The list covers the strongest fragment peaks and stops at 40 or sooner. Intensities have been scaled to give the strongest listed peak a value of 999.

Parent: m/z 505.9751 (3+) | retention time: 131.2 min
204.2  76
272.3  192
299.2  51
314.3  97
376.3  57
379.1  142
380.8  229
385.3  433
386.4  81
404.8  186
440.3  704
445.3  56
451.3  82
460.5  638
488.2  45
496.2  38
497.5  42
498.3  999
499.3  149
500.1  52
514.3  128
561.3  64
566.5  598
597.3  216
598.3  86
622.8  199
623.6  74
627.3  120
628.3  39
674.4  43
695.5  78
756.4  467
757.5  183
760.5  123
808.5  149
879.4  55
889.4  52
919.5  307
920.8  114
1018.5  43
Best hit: [TMT6plex]-VNALEYVIIPR
Estimated confidence: 0.99
Lower-ranked matches: -
PTMs: a TMT 6/10/11-plex tag on the N-terminus; Formula: C68[13C]4H119N16[15N]O18; From protein: V-type proton ATPase subunit D 1 (PAPYR_7189, A0ABQ8UDL9); Residues: 157-167; Neutral mass: 1514.903 Da; Residues the ladder does not order: V1-A3, P10-R11
Peak identities:
272.3 y2
299.2 y5++
314.3 b4++
379.1 b5++
380.8 y6++
385.3 y3
386.4 y3 isotope
445.3 y7++
451.3 b6-H2O++
460.5 b6++
496.2 b3-H2O
498.3 y4
499.3 y4 isotope
514.3 b3
566.5 b8++
597.3 y5
598.3 y5 isotope
622.8 b9++
627.3 b4
628.3 b4 isotope
756.4 b5
757.5 b5 isotope
760.5 y6
889.4 y7
919.5 b6
1018.5 b7

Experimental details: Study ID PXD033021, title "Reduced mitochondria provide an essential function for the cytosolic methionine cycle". Sample source (organism): Paratrimastix pyriformis. Sample details: material: cells; tmt channels: differential centrifugation subcellular fractions (LOPIT). Protease used: trypsin. Mass spectrometer: Orbitrap Fusion. Fragmentation method: CID. Fragment m/z values are accurate only to about 0.5.